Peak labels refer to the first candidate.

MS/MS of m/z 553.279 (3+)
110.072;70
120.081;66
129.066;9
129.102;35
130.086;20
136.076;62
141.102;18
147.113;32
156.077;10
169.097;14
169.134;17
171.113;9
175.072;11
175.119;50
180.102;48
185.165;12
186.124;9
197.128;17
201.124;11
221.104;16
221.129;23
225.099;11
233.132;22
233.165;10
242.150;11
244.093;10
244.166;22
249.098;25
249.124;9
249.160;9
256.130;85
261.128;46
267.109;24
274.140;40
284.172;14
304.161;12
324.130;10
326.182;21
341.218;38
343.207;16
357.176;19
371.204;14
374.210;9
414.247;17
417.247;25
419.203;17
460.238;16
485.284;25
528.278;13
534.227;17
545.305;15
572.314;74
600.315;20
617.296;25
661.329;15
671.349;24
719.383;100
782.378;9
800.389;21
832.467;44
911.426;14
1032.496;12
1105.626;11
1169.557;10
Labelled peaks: 110.072 is immonium H | 129.102 is y1-H2O | 130.086 is y1-NH3 | 147.113 is y1 | 197.128 is b2-CH4SO | 233.132 is a2 | 261.128 is b2 | 284.172 is y2 | 357.176 is int(LQD) | 371.204 is y3 | 374.210 is b3 | 600.315 is y5 | 617.296 is b5 | 671.349 is y6 | 782.378 is y7-H2O | 800.389 is y7 | 911.426 is y8-NH3
Sequence: IM[+15.9949]LQDLQEATQSHK
Assignment confidence: very high, 99%
Elemental formula: C69H116N20O25S
Theoretical neutral mass: 1656.8141 Da
Share of listed intensity explained: 26%
Bonds covered: 9 of 13
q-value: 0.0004
Measured neutral mass: 1656.815 Da
Order taken from the database: I1-M2, Q4-D5, L6-Q7, T10-Q11

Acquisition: The study's record names Spodoptera frugiperda and Trichoplusia ni. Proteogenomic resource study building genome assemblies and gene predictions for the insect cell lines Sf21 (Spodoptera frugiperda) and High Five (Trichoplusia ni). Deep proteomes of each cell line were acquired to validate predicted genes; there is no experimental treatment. Sample details: strain: Sf21; material: cells; extract: tryptic peptides, high pH reversed-phase prefractionated; method: MaxQuant Andromeda peak list, HCD FTMS. The peptides come from proteins digested with trypsin. Where isotope peaks gave a fragment's charge, it was converted to its singly charged m/z.